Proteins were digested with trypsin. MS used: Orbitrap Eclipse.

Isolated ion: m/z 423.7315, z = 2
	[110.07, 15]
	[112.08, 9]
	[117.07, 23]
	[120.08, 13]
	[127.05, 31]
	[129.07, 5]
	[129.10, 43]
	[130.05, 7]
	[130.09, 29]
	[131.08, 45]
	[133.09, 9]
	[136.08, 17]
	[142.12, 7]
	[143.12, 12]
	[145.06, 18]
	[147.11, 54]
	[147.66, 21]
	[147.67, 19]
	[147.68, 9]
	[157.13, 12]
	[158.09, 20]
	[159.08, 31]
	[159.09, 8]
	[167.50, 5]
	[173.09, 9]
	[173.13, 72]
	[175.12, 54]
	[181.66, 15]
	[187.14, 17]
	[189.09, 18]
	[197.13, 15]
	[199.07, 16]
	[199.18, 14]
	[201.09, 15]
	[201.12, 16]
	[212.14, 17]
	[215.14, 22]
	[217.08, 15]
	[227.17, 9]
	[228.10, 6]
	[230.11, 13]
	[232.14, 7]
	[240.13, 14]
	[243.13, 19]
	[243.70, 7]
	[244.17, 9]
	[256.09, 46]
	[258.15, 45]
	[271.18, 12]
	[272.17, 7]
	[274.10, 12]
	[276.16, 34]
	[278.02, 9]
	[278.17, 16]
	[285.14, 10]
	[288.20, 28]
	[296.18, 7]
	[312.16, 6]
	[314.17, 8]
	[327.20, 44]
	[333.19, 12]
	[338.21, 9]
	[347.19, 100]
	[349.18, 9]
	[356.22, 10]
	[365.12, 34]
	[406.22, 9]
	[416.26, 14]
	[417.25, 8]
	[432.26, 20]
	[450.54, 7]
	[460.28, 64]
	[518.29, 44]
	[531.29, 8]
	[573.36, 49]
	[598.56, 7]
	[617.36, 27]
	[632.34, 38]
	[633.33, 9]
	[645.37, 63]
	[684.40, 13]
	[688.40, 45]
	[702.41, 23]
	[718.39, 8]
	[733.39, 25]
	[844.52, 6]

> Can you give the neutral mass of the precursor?
845.448 Da, calculated as (m/z − 1.00728) × 2.

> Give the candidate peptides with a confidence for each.
- GSELIAEK, confident

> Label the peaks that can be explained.
y_1 +K 147.11, y_2 +E 276.16, y_3 +A 347.19, y_4 +I 460.28, y_5 +L 573.36, y_6 +E 702.41, b_2 +GS 145.06, b_3 +E 274.10, y_1-H2O 129.10, y_1-NH3 130.09, y_2-H2O 258.15, b_2-H2O 127.05, b_3-H2O 256.09, a_2 117.07, internal-IAE 314.17
Further peaks fit a co-eluting peptide: SAAVTEIR/2 at m/z 423.74, with b_2 159.08, y_1 175.12, b_3 230.11, y_2 288.20, y_3 417.25, y_4 518.29, y_5 617.36, y_6 688.40